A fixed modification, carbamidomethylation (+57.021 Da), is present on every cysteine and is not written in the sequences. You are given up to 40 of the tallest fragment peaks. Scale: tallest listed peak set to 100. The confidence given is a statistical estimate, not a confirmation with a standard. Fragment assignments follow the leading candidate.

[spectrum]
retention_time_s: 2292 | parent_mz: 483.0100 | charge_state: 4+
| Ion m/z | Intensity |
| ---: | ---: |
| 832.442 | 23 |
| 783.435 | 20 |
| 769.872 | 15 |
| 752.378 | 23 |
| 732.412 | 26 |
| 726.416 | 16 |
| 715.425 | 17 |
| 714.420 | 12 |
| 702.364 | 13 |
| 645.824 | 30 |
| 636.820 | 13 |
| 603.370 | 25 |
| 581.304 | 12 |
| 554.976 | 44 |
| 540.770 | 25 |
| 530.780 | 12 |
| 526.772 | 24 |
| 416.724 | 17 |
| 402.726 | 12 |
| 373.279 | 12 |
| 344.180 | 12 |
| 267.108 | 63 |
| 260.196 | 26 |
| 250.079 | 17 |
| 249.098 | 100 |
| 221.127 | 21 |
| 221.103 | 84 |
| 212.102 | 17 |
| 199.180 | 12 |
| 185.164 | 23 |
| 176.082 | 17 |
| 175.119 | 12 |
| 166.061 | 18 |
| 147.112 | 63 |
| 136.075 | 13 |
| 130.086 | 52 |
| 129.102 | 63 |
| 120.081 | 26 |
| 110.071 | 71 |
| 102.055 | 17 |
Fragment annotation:
147.112: y1
260.196: y2
373.279: y3
603.370: y5
732.412: y6
726.416: y12^2
783.435: y13^2
554.976: y14^3
267.108: b2
129.102: y1-18
130.086: y1-17
249.098: b2-18
540.770: b9-18^2
769.872: b13-18^2
102.055: a1
212.102: internal PN
344.180: internal TEL
110.071: imm(H)
Suggested sequence: EHPNLVRDHVETELLK, probability 0.99
PTMs: none; Formula: C84H137N25O27; Monoisotopic mass: 1928.0116 Da; Error: -0.4 ppm; Matched intensity: 60%; Cleavages seen: 8 of 15; Source protein: Tektin-4 (TEKT4, Q8WW24); Protein positions: 151-166; Observed mass: 1928.011 Da

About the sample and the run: The specimen is from Homo sapiens. The sample: material: ejaculated spermatozoa. Proteins were proteolysed with trypsin. Note that fragmentation was by HCD.